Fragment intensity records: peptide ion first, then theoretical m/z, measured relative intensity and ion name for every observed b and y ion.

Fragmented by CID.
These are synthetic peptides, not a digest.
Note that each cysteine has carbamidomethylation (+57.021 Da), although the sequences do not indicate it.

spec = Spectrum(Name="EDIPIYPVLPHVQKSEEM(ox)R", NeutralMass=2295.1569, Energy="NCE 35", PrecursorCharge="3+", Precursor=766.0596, mz=np.array([783.409, 685.348, 751.406, 731.361, 921.483, 734.882, 358.161, 628.806, 687.377, 568.298, 667.272, 637.843, 1084.064, 927.482, 245.077, 580.240, 580.280, 815.454, 858.970, 1256.605, 795.367, 322.154, 455.214, 1040.566, 511.750, 1137.619, 462.216, 828.414, 451.197, 398.187, 923.425, 923.491, 1159.552, 334.139, 1369.689, 226.102, 1373.746]), intensity=np.array([100, 26, 19, 16, 14, 14, 9, 8, 8, 5, 5, 5, 5, 4, 3, 3, 3, 2, 2, 2, 2, 2, 1, 1, 1, 1, 1, 1, 1, 1, 1, 1, 1, 1, 1, 1, 1]), ann=["y13(2+)", "y11(2+)", "b13(2+)", "b6", "y15(2+)", "y12(2+)", "b3", "y10(2+)", "b12(2+)", "b5", "y5", "b11(2+)", "y18(2+)", "b8", "b2", "y4", "y9(2+)", "b14(2+)", "b15(2+)", "y10", "y6", "y2", "b4", "b9", "y8(2+)", "b10", "y7(2+)", "b7", "y3", "y6(2+)", "y7", "b16(2+)", "y9", "y5(2+)", "y11", "y3(2+)", "b12"])

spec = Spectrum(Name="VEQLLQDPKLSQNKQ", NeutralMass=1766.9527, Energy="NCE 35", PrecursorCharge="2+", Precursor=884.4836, mz=np.array([942.537, 826.430, 583.345, 1057.564, 470.261, 1164.662, 711.404, 357.177, 1185.622, 604.305, 1298.706, 811.449, 770.428, 717.389, 1379.753, 1493.796, 1251.694, 706.399, 747.402, 834.949, 1411.790, 1051.578, 389.214, 649.857, 1621.891, 845.484, 275.171, 517.273, 690.380, 423.246, 626.351, 923.483, 1539.849, 526.293, 529.285, 593.315]), intensity=np.array([100, 37, 14, 8, 8, 7, 7, 6, 5, 5, 5, 5, 4, 3, 3, 2, 2, 2, 1, 1, 1, 1, 1, 1, 1, 1, 1, 1, 1, 1, 1, 1, 1, 1, 1, 1]), ann=["y8", "b7", "b5", "y9", "b4", "b10", "b6", "b3", "y10", "y5", "y11", "b14(2+)", "y13(2+)", "y6", "b12", "b13", "b11", "y12(2+)", "b13(2+)", "y14(2+)", "y12", "b9", "y3", "y11(2+)", "b14", "y7", "y2", "y4", "b12(2+)", "y7(2+)", "b11(2+)", "b8", "y13", "b9(2+)", "y9(2+)", "y10(2+)"])

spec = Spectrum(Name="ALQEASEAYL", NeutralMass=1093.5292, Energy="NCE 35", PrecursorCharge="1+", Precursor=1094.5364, mz=np.array([963.442, 800.378, 782.357, 729.341, 513.267, 910.415, 600.299, 442.230, 582.277, 653.314, 495.245, 1023.499, 366.202]), intensity=np.array([100, 51, 18, 10, 5, 2, 2, 2, 2, 1, 1, 1, 1]), ann=["b9", "b8", "y7", "b7", "b5", "y8", "b6", "b4", "y5", "y6", "y4", "y9", "y3"])

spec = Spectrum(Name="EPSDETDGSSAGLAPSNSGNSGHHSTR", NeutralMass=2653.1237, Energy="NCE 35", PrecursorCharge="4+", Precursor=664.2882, mz=np.array([704.819, 789.872, 637.316, 446.536, 520.237, 476.721, 699.650, 579.607, 761.361, 952.434, 558.204, 1133.423, 781.006, 781.370, 577.258, 550.596, 694.338, 825.391, 1039.466, 526.917, 774.279, 507.910, 918.332, 810.017, 500.258, 1317.544, 1005.364, 868.907, 831.300, 363.199, 669.301, 1076.401, 895.413, 827.345, 448.210, 842.368, 764.651, 1246.507, 276.167, 1153.509, 213.110, 227.103, 429.162, 347.160, 665.967, 250.632, 299.142, 1189.989, 318.150, 1113.492, 319.162, 912.423, 414.185, 314.135, 659.252]), intensity=np.array([100, 89, 64, 41, 40, 29, 28, 26, 25, 23, 19, 16, 16, 16, 14, 12, 11, 10, 9, 9, 8, 7, 7, 6, 6, 6, 6, 5, 5, 4, 4, 4, 4, 3, 2, 2, 2, 2, 1, 1, 1, 1, 1, 1, 1, 1, 1, 1, 1, 1, 1, 1, 1, 1, 1]), ann=["y14(2+)", "y16(2+)", "y5", "y13(3+)", "y10(2+)", "y9(2+)", "y22(3+)", "y18(3+)", "y15(2+)", "y9", "b5", "b12", "y24(3+)", "y7", "y11(2+)", "y17(3+)", "y6", "y17(2+)", "y10", "y16(3+)", "b7", "y15(3+)", "b9", "y25(3+)", "y4", "b14", "b10", "y18(2+)", "b8", "y3", "y13(2+)", "b11", "y8", "b26(3+)", "y8(2+)", "y26(3+)", "b24(3+)", "b13", "y2", "y11", "y5(3+)", "b2", "b4", "y10(3+)", "y21(3+)", "y4(2+)", "y8(3+)", "b25(2+)", "y9(3+)", "y23(2+)", "y5(2+)", "y19(2+)", "y12(3+)", "b3", "b6"])

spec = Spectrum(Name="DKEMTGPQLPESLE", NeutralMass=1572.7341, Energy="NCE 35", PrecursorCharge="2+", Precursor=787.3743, mz=np.array([1000.477, 574.272, 713.848, 729.861, 969.489, 687.356, 1070.536, 605.260, 657.306, 887.393, 912.467, 662.281, 759.334, 1226.572, 504.212, 1330.620, 1313.604, 1201.577, 261.145, 373.172, 348.177, 1097.530, 613.790, 1426.688, 549.268, 244.129, 444.200, 477.219, 815.415, 380.171]), intensity=np.array([100, 96, 77, 37, 34, 22, 21, 18, 16, 16, 16, 11, 11, 10, 9, 5, 5, 3, 3, 3, 2, 2, 2, 2, 1, 1, 1, 1, 1, 1]), ann=["b9", "y5", "b13(2+)", "y13(2+)", "y9", "y6", "y10", "b5", "b12(2+)", "b8", "y8", "b6", "b7", "b11", "b4", "y12", "b12", "y11", "y2", "b3", "y3", "b10", "b11(2+)", "b13", "b10(2+)", "b2", "b8(2+)", "y4", "y7", "b7(2+)"])

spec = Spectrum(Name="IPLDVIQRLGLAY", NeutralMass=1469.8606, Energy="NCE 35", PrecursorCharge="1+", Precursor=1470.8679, mz=np.array([1032.620, 1289.794, 1147.647, 935.567, 1260.731, 1218.757, 1357.784, 933.552, 538.324, 692.409, 1048.651, 1105.673, 779.466, 820.468, 651.408, 536.308, 439.255, 423.224]), intensity=np.array([100, 16, 11, 7, 6, 4, 3, 3, 2, 2, 2, 2, 2, 2, 1, 1, 1, 1]), ann=["y9", "b12", "y10", "b8", "y11", "b11", "y12", "y8", "b5", "y6", "b9", "b10", "b7", "y7", "b6", "y5", "b4", "y4"])

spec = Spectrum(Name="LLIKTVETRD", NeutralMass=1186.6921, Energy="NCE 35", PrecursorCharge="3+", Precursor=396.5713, mz=np.array([481.269, 537.811, 227.175, 424.727, 720.352, 520.236, 391.194, 334.739, 340.259, 619.305, 668.471, 260.622, 360.680, 527.835, 569.402, 310.156, 290.146, 468.354, 848.447, 134.045, 285.205, 797.513, 196.100]), intensity=np.array([100, 17, 11, 4, 2, 2, 2, 1, 1, 1, 1, 1, 1, 1, 1, 1, 1, 1, 1, 1, 1, 1, 1]), ann=["y8(2+)", "y9(2+)", "b2", "y7(2+)", "y6", "y4", "y3", "b6(2+)", "b3", "y5", "b6", "y4(2+)", "y6(2+)", "b9(2+)", "b5", "y5(2+)", "y2", "b4", "y7", "y1", "b5(2+)", "b7", "y3(2+)"])

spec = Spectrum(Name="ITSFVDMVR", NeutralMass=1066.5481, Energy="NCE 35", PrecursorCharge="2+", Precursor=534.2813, mz=np.array([853.424, 520.255, 619.323, 215.139, 766.392, 477.739, 954.471, 427.215, 405.228, 548.308, 893.444, 449.239, 663.335, 175.119, 274.187, 794.375, 302.171, 310.165]), intensity=np.array([100, 34, 23, 23, 13, 11, 11, 7, 7, 6, 5, 5, 4, 4, 4, 3, 3, 1]), ann=["y7", "y4", "y5", "b2", "y6", "y8(2+)", "y8", "y7(2+)", "y3", "b5", "b8", "b4", "b6", "y1", "y2", "b7", "b3", "y5(2+)"])

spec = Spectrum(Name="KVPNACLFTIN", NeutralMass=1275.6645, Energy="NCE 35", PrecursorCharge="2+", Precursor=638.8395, mz=np.array([572.813, 1049.508, 930.487, 1144.618, 1031.534, 783.418, 516.271, 510.303, 494.261, 228.171, 347.193, 767.376, 246.145, 670.334, 607.345, 439.266, 838.413, 465.747, 952.456, 325.223, 1148.577, 392.213, 255.655, 335.671]), intensity=np.array([100, 75, 62, 62, 56, 30, 29, 22, 21, 17, 14, 13, 13, 11, 9, 5, 3, 2, 2, 1, 1, 1, 1, 1]), ann=["b10(2+)", "y9", "b8", "b10", "b9", "b7", "b9(2+)", "b5", "y4", "b2", "y3", "y6", "y2", "b6", "y5", "b4", "y7", "b8(2+)", "y8", "b3", "y10", "b7(2+)", "b5(2+)", "b6(2+)"])

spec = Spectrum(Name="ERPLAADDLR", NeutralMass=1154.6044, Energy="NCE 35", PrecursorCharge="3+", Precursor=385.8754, mz=np.array([518.257, 295.151, 319.685, 377.198, 589.294, 259.632, 567.325, 403.230, 288.203, 284.166, 330.669, 175.119, 434.712, 496.288, 286.151, 660.331, 202.119, 491.254, 435.738, 638.362, 513.788, 753.389, 868.416, 773.415, 383.204, 387.211]), intensity=np.array([100, 76, 48, 43, 42, 39, 33, 31, 25, 22, 18, 15, 13, 10, 8, 5, 3, 3, 3, 3, 2, 1, 1, 1, 1, 1]), ann=["y4", "y5(2+)", "b6(2+)", "b7(2+)", "y5", "y4(2+)", "b5", "y3", "y2", "b5(2+)", "y6(2+)", "y1", "b8(2+)", "b4", "b2", "y6", "y3(2+)", "b9(2+)", "y8(2+)", "b6", "y9(2+)", "b7", "b8", "y7", "b3", "y7(2+)"])

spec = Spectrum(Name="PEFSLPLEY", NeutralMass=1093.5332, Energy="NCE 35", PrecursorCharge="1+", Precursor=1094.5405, mz=np.array([521.261, 913.467, 574.287, 374.171, 634.345, 784.424, 868.445, 671.340, 461.203, 721.377, 424.208, 311.124, 997.488]), intensity=np.array([100, 58, 38, 19, 12, 9, 6, 6, 4, 2, 1, 1, 1]), ann=["y4", "b8", "b5", "b3", "y5", "b7", "y7", "b6", "b4", "y6", "y3", "y2", "y8"])

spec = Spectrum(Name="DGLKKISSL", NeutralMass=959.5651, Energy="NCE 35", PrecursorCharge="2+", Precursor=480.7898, mz=np.array([675.440, 547.345, 414.235, 655.414, 394.766, 219.134, 415.243, 742.446, 338.224, 542.330, 173.056, 306.166, 286.140, 829.478, 371.727, 419.250, 788.524, 328.211, 845.545]), intensity=np.array([100, 69, 43, 38, 35, 29, 27, 24, 22, 14, 13, 12, 11, 8, 8, 6, 4, 2, 1]), ann=["y6", "y5", "b4", "b6", "y7(2+)", "y2", "b8(2+)", "b7", "y6(2+)", "b5", "b2", "y3", "b3", "b8", "b7(2+)", "y4", "y7", "b6(2+)", "y8"])

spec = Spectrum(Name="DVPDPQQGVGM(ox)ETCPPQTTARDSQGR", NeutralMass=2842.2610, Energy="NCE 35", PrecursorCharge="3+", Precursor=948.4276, mz=np.array([1315.090, 1209.050, 1032.465, 657.331, 1266.564, 1096.495, 936.442, 737.347, 954.420, 852.392, 1003.955, 1199.026, 1530.620, 780.352, 447.231, 787.871, 925.910, 1306.571, 608.805, 652.294, 496.249, 837.374, 1141.512, 1269.542, 445.726, 1140.499, 395.202, 1370.589, 1335.082, 427.182, 562.258, 993.464, 890.444, 359.683, 360.199, 1852.784, 560.279, 718.359, 789.396, 1364.624, 1119.550, 1216.603, 991.492, 1627.673, 524.235, 1724.725, 1313.656, 1473.686, 312.155, 1953.832]), intensity=np.array([100, 69, 37, 33, 17, 14, 14, 13, 10, 8, 8, 7, 6, 6, 5, 4, 3, 3, 3, 3, 2, 2, 2, 2, 2, 2, 1, 1, 1, 1, 1, 1, 1, 1, 1, 1, 1, 1, 1, 1, 1, 1, 1, 1, 1, 1, 1, 1, 1, 1]), ann=["y24(2+)", "y22(2+)", "y19(2+)", "y12(2+)", "y23(2+)", "y20(2+)", "b9", "y13(2+)", "y17(2+)", "y15(2+)", "y18(2+)", "b22(2+)", "b14", "b7", "y4", "y14(2+)", "y16(2+)", "b24(2+)", "y11(2+)", "b6", "y9(2+)", "b8", "b21(2+)", "b12", "y8(2+)", "b11", "y7(2+)", "b13", "b25(2+)", "b4", "y5", "b10", "y8", "y6(2+)", "y3", "b17", "y10(2+)", "y6", "y7", "y25(2+)", "y10", "y11", "y9", "b15", "b5", "b16", "y12", "y13", "b3", "b18"])